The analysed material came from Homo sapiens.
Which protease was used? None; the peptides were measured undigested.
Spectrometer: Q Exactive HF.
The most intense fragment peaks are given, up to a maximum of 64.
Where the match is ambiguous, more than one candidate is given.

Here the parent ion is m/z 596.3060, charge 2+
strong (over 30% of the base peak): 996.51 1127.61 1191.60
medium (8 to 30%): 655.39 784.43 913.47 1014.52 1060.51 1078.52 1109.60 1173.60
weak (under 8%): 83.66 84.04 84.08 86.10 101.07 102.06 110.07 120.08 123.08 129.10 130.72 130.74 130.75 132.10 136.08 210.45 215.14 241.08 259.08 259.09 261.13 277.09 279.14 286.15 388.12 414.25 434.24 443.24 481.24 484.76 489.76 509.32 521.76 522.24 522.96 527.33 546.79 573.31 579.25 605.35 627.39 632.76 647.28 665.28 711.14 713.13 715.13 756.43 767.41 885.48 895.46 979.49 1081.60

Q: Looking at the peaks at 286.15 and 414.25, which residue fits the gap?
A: The spacing of 128.10 matches lysine (K), whose residue mass is 128.09.

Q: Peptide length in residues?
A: Number of residues: 9.

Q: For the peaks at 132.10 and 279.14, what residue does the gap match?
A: Between the peaks lies a gap of 147.04, matching methionine (M) with oxidation, for which the residue mass is 147.04.

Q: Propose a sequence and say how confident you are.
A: REKLQEEM(ox)L (confidence 0.99)

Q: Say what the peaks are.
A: 84.04 (imm(E-H2O)) | 84.08 (imm(K-NH3)) | 86.10 (imm(L/I)) | 101.07 (imm(Q)) | 102.06 (imm(E)) | 132.10 (y_1) | 215.14 (y_2-CH4SO) | 261.13 (y_2-H2O) | 279.14 (y_2) | 286.15 (b_2) | 414.25 (b_3) | 509.32 (b_4-H2O) | 521.76 (b_8-H2O 2+) | 522.24 (b_8-NH3 2+) | 527.33 (b_4) | 627.39 (a_5) | 647.28 (y_5-H2O) | 655.39 (b_5) | 665.28 (y_5) | 756.43 (a_6) | 767.41 (b_6-NH3) | 784.43 (b_6) | 885.48 (a_7) | 895.46 (b_7-H2O) | 913.47 (b_7) | 996.51 (b_8-CH4SO) | 1060.51 (b_8) | 1191.60 (p)

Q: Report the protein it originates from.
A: Vimentin (VIM, P08670), residues 186 to 194.

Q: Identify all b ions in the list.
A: b2, b3, b4, b5, b6, b7 and b8.